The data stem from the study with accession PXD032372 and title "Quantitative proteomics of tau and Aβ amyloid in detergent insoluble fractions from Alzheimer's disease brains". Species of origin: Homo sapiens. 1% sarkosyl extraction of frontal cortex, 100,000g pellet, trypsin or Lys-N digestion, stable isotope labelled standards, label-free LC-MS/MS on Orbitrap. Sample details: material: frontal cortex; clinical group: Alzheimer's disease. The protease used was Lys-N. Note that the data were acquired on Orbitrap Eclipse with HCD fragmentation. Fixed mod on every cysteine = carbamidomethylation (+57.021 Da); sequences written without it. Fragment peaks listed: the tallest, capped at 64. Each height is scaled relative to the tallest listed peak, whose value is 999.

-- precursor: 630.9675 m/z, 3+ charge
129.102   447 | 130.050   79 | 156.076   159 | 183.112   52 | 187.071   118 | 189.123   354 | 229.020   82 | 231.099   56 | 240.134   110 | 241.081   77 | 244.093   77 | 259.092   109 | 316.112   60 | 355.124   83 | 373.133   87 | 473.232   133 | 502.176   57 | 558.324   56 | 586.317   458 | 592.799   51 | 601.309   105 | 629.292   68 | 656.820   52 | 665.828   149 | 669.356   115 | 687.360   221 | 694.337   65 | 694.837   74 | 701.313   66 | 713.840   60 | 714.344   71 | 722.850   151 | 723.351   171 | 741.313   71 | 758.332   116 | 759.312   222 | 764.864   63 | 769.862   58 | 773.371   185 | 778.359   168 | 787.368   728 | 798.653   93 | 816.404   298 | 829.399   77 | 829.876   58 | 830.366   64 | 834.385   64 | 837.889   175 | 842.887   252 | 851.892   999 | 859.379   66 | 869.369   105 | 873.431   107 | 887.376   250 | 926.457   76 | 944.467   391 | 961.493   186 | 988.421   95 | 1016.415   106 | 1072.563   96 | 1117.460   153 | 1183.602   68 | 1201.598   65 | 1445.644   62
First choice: KEGSALTEGAKEEGGEEVA [very high]
Molecular formula: C77H127N21O34
Calculated mass: 1889.8854 Da
Mass error: -2.5 ppm
Share of listed intensity explained: 65%
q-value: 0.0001
From protein: Band 4.1-like protein 3 (EPB41L3, Q9Y2J2)
Precursor neutral mass: 1889.881 Da
Residues the ladder does not order: K1-A5, V18-A19
Assignments: 189.12 -> y2+, 473.23 -> b5+, 586.32 -> b6+, 687.36 -> b7+, 816.40 -> b8+, 873.43 -> b9+, 944.47 -> b10+, 1072.56 -> b11+, 1201.60 -> b12+, 601.31 -> b12++, 665.83 -> b13++, 694.34 -> b14++, 722.85 -> b15++, 787.37 -> b16++, 851.89 -> b17++, 240.13 -> b2-H2O+, 669.36 -> b7-H2O+, 926.46 -> b10-H2O+, 1183.60 -> b12-H2O+, 592.80 -> b12-NH3++, 656.82 -> b13-H2O++, 713.84 -> b15-H2O++, 778.36 -> b16-H2O++, 842.89 -> b17-H2O++, 558.32 -> a6+, 187.07 -> EG internal, 231.10 -> TE internal, 241.08 -> EE-H2O internal, 244.09 -> EGG internal, 259.09 -> EE internal, 316.11 -> EEG internal, 373.13 -> EEGG internal, 694.84 -> b14++ isotope, 714.34 -> b15-H2O++ isotope, 723.35 -> b15++ isotope